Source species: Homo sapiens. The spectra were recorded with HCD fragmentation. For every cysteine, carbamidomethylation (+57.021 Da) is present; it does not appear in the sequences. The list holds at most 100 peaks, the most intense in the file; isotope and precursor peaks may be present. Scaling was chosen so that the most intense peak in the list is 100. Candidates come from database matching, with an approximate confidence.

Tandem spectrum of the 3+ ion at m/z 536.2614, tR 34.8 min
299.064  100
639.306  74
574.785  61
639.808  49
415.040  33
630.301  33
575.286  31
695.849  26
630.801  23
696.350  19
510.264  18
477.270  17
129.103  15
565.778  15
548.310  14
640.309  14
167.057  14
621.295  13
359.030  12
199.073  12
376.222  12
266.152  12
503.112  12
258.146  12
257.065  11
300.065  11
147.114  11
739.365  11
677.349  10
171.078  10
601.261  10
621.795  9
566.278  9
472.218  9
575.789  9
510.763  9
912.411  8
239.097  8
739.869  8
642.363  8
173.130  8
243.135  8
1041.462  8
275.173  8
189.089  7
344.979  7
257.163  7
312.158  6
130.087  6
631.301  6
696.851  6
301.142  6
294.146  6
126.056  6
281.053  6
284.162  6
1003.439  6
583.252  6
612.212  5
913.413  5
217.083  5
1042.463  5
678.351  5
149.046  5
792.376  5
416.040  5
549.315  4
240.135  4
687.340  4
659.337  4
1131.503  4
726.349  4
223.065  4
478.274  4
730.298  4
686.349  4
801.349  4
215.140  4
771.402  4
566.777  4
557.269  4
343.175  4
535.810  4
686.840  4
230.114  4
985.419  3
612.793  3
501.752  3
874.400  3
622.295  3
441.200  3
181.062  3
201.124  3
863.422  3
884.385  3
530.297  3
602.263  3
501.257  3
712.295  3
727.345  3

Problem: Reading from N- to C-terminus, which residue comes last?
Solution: Lysine, K.

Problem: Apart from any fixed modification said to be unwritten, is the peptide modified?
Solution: Yes, this peptide carries deamidation on Q4.

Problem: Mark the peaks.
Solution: 147.114 (y1), 275.173 (y2), 376.222 (y3), 477.270 (y4), 548.310 (y5), 677.349 (y6), 792.376 (y7), 863.422 (y8), 510.264 (y9²⁺), 574.785 (y10²⁺), 639.306 (y11²⁺), 695.849 (y12²⁺), 739.365 (y13²⁺), 217.083 (b2), 129.103 (y1-H2O), 130.087 (y1-NH3), 257.163 (y2-H2O), 258.146 (y2-NH3), 530.297 (y5-H2O), 659.337 (y6-H2O), 501.257 (y9-H2O²⁺), 501.752 (y9-NH3²⁺), 565.778 (y10-H2O²⁺), 630.301 (y11-H2O²⁺), 686.840 (y12-H2O²⁺), 687.340 (y12-NH3²⁺), 199.073 (b2-H2O), 312.158 (b3-H2O), 441.200 (b4-H2O), 726.349 (b6-H2O), 912.411 (b8-H2O), 1041.462 (b9-H2O), 189.089 (a2), 173.130 (int. SL-CO), 201.124 (int. SL), 215.140 (int. LQ[Deamidated]-CO), 230.114 (int. TQ), 243.135 (int. LQ[Deamidated]), 343.175 (int. RAD), 472.218 (int. ERAD), 478.274 (y4 iso1), 510.763 (y9²⁺ iso1), 549.315 (y5 iso1), 566.278 (y10-H2O²⁺ iso1), 566.777 (y10-H2O²⁺ iso2), 575.286 (y10²⁺ iso1), 575.789 (y10²⁺ iso2), 630.801 (y11-H2O²⁺ iso1), 631.301 (y11-H2O²⁺ iso2), 639.808 (y11²⁺ iso1), 640.309 (y11²⁺ iso2), 678.351 (y6 iso1), 696.350 (y12²⁺ iso1), 696.851 (y12²⁺ iso2), 739.869 (y13²⁺ iso1), 913.413 (b8-H2O iso1), 1042.463 (b9-H2O iso1)

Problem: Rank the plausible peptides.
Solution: ESLQ[Deamidated]ERADEATTQK (0.99)

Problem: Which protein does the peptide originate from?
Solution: Defensin alpha 5 (DEFA5, Q01523), residues 20 to 33.

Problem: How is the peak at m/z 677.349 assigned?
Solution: m/z 677.349 corresponds to y6, i.e. the last 6 residues (EATTQK), charge 1+.

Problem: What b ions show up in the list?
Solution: b2.

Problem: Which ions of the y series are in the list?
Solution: y1, y2, y3, y4, y5, y6, y7, y8, y9, y10, y11, y12 and y13.